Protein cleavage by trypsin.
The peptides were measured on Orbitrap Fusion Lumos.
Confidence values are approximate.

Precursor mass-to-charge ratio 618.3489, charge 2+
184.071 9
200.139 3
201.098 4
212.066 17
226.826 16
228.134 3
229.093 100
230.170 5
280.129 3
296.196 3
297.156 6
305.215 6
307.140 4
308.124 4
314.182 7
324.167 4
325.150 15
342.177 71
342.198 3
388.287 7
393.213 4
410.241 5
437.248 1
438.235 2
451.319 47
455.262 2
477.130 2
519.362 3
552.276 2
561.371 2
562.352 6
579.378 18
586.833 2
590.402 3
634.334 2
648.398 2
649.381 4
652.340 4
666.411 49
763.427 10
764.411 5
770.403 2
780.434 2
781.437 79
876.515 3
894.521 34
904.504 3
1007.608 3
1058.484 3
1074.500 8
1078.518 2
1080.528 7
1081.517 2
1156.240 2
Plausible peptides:
1) NNLIDSQK[TMTpro] (confidence 99%)
Chemical formula: C46[13C]7H91N13[15N]2O18
Calculated monoisotopic mass: 1234.6842 Da
Intensity explained: 81%
Cleavages seen: 6 of 7
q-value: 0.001
Protein: Ribose 5-phosphate isomerase B (rpiB, Q6MLK0)
Position in protein: 61-68
Organism: Bdellovibrio bacteriovorus
Assigned peaks: 451.319 [y1], 579.378 [y2], 666.411 [y3], 781.437 [y4], 894.521 [y5], 1007.608 [y6], 229.093 [b2], 342.177 [b3], 455.262 [b4], 561.371 [y2-18], 562.352 [y2-17], 648.398 [y3-18], 649.381 [y3-17], 763.427 [y4-18], 764.411 [y4-17], 876.515 [y5-18], 212.066 [b2-17], 324.167 [b3-18], 325.150 [b3-17], 437.248 [b4-18], 438.235 [b4-17], 552.276 [b5-18], 201.098 [a2], 314.182 [a3], 200.139 [internal-NL-28], 228.134 [internal-NL], 305.215 [intact tag]